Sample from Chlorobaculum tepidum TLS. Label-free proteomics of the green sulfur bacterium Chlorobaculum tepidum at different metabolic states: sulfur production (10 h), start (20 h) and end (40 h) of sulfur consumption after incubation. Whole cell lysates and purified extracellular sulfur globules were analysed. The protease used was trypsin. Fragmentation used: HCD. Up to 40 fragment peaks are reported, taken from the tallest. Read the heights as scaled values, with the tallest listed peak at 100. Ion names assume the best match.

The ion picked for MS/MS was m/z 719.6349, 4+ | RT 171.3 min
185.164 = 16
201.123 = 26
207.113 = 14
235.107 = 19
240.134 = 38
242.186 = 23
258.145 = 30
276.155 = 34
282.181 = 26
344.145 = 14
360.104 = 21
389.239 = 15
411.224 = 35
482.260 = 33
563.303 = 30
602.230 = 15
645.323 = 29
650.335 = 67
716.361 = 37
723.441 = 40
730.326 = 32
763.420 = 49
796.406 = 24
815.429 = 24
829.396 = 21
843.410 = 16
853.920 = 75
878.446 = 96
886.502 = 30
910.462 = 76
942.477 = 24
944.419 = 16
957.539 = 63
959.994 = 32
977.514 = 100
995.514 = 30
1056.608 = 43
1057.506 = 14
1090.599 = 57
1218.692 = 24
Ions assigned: y2 +EK (276.155), y3 +I (389.239), y5 +SS (563.303), y6 +S (650.335), y7 +L (763.420), y8 +D (878.446), y9 +V (977.514), y10 +I (1090.599), y11 +K (1218.692), y14²⁺ +DEE (796.406), y15²⁺ +D (853.920), y16²⁺ +L (910.462), y17²⁺ +V (959.994), y18²⁺ +A (995.514), b2 +LK (242.186), b7 (723.441), b8 +Y (886.502), b9 +A (957.539), b10 +V (1056.608), y2-H2O (258.145), int(LS) (201.123), int(AY-CO) (207.113), int(AY) (235.107), int(PAI) (282.181), int(LDD) (344.145), int(DDE) (360.104), int(PAIE) (411.224), int(PAIEA) (482.260), int(PAIEAY) (645.323)
Top hit: LKPAIEAYAVLDDEEKIVDLSSSIEK, confident, 99%
PTMs: none; Elemental formula: C128H211N29O45; Precursor mass error: -0.3 ppm; Intensity explained: 82%; Cleavages seen: 16 of 25; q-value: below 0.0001; Species: Chlorobaculum tepidum; Neutral mass: 2874.510 Da